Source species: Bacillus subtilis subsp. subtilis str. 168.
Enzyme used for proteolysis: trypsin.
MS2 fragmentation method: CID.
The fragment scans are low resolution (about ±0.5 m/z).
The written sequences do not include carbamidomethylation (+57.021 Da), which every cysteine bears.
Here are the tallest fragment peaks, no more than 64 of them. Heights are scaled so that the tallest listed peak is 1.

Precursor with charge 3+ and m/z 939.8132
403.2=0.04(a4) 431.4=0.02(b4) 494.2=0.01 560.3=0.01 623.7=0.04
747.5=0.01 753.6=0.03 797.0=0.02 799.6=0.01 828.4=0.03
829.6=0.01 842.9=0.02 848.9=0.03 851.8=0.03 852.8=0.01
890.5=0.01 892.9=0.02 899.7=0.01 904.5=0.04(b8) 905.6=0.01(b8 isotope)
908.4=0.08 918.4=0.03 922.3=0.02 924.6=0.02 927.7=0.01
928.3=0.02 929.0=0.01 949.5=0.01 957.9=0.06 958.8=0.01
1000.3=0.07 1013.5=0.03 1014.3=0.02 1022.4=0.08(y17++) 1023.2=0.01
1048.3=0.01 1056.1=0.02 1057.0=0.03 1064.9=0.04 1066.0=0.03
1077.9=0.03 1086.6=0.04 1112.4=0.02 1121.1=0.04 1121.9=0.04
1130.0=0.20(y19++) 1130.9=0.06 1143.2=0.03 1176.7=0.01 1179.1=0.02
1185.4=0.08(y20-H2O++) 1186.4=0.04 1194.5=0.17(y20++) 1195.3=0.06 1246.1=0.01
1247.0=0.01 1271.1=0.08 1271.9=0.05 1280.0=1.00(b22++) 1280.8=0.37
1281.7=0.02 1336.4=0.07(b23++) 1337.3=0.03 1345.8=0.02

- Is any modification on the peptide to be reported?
  Yes, it is modified: cyclisation to pyroglutamate on the N-terminus.

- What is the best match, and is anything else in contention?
  [-17.0265]-QYGVESQEVLNQVDRLNRMISDLK
Match confidence: confident, 99%
Alternatives: none in contention

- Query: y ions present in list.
  y17, y19 and y20.

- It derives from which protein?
  Protein YukE (yukE, C0SP85), residues 18 to 41.

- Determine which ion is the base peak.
  The ion b22++ gives the peak at m/z 1280.0; it corresponds to the first 22 residues (QYGVESQEVLNQVDRLNRMISD), charge 2+.

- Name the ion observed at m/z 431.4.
  It is b4 at m/z 431.4: the first 4 residues (QYGV), charge 1+.